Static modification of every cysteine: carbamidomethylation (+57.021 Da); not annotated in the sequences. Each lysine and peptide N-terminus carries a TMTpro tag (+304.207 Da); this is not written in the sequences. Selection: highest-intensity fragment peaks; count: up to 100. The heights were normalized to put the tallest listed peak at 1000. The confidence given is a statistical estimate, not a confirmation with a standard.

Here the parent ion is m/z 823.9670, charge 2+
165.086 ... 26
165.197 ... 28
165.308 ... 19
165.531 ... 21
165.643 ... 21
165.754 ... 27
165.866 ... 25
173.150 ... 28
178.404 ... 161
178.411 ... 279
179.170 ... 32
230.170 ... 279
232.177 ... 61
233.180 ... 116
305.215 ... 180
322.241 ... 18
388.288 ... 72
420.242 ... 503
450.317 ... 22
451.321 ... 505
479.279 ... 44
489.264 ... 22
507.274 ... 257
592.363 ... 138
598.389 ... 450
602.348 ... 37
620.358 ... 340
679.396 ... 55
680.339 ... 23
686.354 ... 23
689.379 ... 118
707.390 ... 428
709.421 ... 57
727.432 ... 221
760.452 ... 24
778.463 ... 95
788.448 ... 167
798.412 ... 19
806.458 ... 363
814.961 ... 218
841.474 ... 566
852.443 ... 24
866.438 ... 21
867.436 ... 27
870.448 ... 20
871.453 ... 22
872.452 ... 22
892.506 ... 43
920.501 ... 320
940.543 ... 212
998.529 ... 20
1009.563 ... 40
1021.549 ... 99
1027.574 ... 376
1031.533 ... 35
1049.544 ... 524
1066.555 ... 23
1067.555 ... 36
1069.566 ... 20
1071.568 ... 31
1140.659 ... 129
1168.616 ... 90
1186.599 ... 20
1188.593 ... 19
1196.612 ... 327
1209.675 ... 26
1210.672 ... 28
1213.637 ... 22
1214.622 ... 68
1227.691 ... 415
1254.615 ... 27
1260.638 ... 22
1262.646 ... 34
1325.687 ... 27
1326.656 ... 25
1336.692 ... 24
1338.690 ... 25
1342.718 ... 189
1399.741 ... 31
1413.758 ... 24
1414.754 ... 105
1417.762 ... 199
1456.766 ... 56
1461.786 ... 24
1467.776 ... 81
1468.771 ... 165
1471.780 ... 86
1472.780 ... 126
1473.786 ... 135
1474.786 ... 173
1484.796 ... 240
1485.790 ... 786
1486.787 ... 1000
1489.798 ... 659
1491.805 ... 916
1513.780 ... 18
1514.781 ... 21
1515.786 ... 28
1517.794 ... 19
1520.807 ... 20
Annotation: y1 (451.32), y2 (598.39), y3 (727.43), y4 (841.47), y5 (940.54), y6 (1027.57), y7 (1140.66), y8 (1227.69), b1 (420.24), b2 (507.27), b3 (620.36), b4 (707.39), b5 (806.46), b6 (920.50), b7 (1049.54), b8 (1196.61), y3-H2O (709.42), y6-H2O (1009.56), y8-H2O (1209.68), y8-NH3 (1210.67), b2-H2O (489.26), b3-H2O (602.35), b4-H2O (689.38), b5-H2O (788.45), b7-H2O (1031.53), a2 (479.28), a3 (592.36), a4 (679.40), a5 (778.46), a6 (892.51), a7 (1021.55), a8 (1168.62), p-H2O++ (814.96), whole tag (305.22)
Best match: DSLSVNEFK
Confidence: near certain
Modified residues: only the fixed ones | Chemical formula: C61[13C]14H121N13[15N]4O23 | Share of listed intensity explained: 51% | Backbone bonds with an ion: 8 of 8 | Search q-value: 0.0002 | Protein: Protein S100-A13 (S100A13, Q99584) | Location: 31-39

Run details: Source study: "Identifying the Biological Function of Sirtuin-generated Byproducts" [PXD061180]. Species sampled: Homo sapiens. The sample: strain: HCT116; material: cell lysate; extract: soluble fraction after 48-58 °C heat gradient; multiplexed treatments: water control, O-acetyl-ADP-ribose, ADP-ribose, nicotinamide, NAD, AMP (1 mM each). Protease: trypsin. Mass spectrometer Orbitrap Fusion Lumos, fragmentation HCD.